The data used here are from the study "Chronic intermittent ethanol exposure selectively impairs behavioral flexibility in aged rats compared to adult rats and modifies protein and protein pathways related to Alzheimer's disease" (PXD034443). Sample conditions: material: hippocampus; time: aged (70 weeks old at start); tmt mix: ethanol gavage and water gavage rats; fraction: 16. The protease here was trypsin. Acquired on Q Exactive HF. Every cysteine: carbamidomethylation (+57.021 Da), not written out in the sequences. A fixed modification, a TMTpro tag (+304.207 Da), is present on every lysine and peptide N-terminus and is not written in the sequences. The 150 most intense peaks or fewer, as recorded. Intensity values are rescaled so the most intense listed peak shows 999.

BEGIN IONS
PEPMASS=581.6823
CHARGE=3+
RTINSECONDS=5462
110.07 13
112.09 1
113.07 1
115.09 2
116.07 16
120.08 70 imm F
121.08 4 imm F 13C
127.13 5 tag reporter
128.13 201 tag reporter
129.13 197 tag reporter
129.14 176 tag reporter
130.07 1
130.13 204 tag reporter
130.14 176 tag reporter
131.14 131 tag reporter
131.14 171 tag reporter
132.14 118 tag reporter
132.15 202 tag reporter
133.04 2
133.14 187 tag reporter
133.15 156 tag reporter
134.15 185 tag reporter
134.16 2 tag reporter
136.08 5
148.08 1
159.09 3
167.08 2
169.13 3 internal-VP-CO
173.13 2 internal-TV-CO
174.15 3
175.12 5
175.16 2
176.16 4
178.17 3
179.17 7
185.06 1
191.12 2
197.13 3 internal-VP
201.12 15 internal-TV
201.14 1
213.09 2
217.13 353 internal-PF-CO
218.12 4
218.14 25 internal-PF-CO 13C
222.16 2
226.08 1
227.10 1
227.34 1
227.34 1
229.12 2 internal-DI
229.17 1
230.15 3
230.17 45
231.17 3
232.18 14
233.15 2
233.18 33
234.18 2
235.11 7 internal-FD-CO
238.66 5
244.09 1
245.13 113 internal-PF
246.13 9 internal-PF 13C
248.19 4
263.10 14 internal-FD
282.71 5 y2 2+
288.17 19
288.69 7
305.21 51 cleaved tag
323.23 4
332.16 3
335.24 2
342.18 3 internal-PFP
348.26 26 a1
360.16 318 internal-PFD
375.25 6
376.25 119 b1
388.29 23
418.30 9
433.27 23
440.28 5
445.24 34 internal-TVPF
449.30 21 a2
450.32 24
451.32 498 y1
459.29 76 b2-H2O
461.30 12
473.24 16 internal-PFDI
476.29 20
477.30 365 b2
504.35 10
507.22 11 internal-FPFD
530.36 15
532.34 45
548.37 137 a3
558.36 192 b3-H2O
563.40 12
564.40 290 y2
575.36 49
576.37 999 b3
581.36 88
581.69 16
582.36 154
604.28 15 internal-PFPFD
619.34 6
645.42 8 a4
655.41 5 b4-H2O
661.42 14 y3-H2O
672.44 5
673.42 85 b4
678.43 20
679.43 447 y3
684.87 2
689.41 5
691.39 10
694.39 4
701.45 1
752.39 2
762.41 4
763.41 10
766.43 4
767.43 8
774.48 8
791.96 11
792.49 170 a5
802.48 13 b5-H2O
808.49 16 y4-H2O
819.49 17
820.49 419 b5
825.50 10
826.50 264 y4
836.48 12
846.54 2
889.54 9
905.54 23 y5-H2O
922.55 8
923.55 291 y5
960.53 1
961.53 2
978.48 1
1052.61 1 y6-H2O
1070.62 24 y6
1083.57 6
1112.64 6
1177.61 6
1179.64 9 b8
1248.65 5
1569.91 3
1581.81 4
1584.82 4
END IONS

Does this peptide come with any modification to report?
No, nothing to report.

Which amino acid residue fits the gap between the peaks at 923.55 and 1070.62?
The observed gap, 147.07, agrees with the residue mass of phenylalanine (F), 147.07.

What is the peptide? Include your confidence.
ATVPFPFDIK (99%)

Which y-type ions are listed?
y1, y2, y3, y4, y5 and y6.